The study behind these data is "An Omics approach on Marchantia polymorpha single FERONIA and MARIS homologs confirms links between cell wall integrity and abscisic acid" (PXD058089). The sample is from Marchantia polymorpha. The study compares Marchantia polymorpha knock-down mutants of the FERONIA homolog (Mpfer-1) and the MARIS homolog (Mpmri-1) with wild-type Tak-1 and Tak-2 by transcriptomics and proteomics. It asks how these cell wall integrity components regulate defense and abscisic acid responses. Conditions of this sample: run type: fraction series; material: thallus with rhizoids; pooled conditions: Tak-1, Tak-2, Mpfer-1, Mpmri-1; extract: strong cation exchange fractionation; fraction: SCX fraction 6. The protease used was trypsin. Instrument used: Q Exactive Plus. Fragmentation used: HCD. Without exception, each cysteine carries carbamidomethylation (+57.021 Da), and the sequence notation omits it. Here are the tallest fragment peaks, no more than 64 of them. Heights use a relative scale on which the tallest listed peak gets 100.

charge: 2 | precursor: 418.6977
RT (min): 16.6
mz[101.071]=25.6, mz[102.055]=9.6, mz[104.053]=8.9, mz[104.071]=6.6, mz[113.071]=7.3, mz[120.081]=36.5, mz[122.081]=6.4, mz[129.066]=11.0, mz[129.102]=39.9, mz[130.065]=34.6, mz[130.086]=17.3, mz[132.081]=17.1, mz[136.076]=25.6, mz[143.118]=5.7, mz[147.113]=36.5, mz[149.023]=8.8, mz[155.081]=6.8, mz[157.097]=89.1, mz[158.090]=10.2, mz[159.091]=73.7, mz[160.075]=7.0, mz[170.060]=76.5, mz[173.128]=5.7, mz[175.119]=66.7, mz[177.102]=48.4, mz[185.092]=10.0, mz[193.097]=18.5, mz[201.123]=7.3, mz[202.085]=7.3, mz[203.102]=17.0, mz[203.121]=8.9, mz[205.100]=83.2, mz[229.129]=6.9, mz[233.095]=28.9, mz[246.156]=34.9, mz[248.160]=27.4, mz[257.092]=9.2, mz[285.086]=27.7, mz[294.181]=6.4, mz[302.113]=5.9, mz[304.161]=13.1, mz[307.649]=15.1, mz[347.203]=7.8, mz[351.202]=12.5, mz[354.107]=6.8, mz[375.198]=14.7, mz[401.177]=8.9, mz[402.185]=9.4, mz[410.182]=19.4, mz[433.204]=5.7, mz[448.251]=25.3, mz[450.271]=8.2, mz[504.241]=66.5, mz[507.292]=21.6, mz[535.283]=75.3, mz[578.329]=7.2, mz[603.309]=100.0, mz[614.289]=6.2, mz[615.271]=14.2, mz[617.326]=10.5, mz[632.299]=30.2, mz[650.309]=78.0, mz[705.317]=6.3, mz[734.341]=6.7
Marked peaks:
* 175.119 = y1 +R
* 246.156 = y2 +A
* 347.203 = y3 +T
* 448.251 = y4 +T
* 535.283 = y5 +S
* 650.309 = y6 +D
* 302.113 = b2 +WD
* 158.090 = y1-NH3
* 229.129 = y2-NH3
* 632.299 = y6-H2O
* 410.182 = parent-NH3(2+)
* 159.091 = imm W
ID: WDSTTAR (99%)
Mods: none
Chemical formula: C35H53N11O13
Precursor error: -1.9 ppm
Matched intensity: 28%
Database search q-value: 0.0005
Stretches of unproven order: none